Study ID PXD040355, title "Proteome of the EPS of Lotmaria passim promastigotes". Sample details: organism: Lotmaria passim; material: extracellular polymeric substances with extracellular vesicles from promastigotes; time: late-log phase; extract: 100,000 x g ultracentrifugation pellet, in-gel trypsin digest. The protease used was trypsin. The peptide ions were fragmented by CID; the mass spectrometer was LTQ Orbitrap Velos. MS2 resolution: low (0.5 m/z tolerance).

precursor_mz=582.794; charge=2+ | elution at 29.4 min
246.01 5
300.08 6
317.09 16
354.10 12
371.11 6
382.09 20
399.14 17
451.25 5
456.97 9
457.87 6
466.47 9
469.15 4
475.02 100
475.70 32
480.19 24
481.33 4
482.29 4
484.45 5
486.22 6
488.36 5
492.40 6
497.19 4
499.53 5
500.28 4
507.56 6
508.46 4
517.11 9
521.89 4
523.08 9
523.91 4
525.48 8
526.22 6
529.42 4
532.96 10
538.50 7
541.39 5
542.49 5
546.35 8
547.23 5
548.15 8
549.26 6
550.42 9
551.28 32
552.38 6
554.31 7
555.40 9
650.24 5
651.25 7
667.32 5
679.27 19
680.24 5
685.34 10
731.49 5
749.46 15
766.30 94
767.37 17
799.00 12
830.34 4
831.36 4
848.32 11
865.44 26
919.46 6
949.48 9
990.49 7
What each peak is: 766.30: y7; 551.28: y5; 865.44: y8; 480.19: y4; 382.09: b5-NH3; 679.27: y6; 399.14: b5; 767.37: y7 M+1; 317.09: y3; 848.32: b9; 685.34: b8; 554.31: y11++; 990.49: b11; 371.11: a5; 486.22: b6; 552.38: y5 M+1; 919.46: b10; 246.01: y2; 667.32: b8-H2O; 680.24: y6 M+1; 497.19: y9++; 481.33: y4 M+1; 830.34: b9-H2O; 469.15: b6-NH3
Putative peptide: GGGQVSQAYAAR (99%)
Molecular formula: C48H77N17O17
Theoretical neutral mass: 1163.5683 Da
Share of listed intensity explained: 48%
Bonds covered: 10 of 11
Measured neutral mass: 1163.573 Da
Order taken from the database: none